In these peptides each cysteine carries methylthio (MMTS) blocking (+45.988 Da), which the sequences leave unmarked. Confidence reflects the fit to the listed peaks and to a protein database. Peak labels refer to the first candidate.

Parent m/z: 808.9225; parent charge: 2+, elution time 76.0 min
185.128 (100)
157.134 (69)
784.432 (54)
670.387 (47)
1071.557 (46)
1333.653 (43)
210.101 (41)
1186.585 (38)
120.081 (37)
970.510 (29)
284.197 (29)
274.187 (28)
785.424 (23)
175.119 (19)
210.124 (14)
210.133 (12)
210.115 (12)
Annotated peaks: y1 at 175.119 | y2 at 274.187 | y6 at 670.387 | y7 at 784.432 | y8 at 970.510 | y9 at 1071.557 | y10 at 1186.585 | y11 at 1333.653 | b2 at 185.128 | b3 at 284.197 | a2 at 157.134 | imm F at 120.081
Sequence: ALVFDTWNGPLEVR
Confidence: 99%
Chemical formula: C75H113N19O21; Mass error: -3.3 ppm; Intensity explained: 84%; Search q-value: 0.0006; Protein match: Alcohol dehydrogenase 1 (adh-1, Q17334); Location: 11-24; Taxon: Caenorhabditis elegans; Residues whose order the peaks leave open: A1-L2, G9-E12

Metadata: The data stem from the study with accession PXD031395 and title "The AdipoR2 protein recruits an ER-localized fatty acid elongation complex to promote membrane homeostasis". Species listed for the study: Caenorhabditis elegans and Homo sapiens. Proteins were cut into peptides with trypsin. Precursor fragmentation: HCD.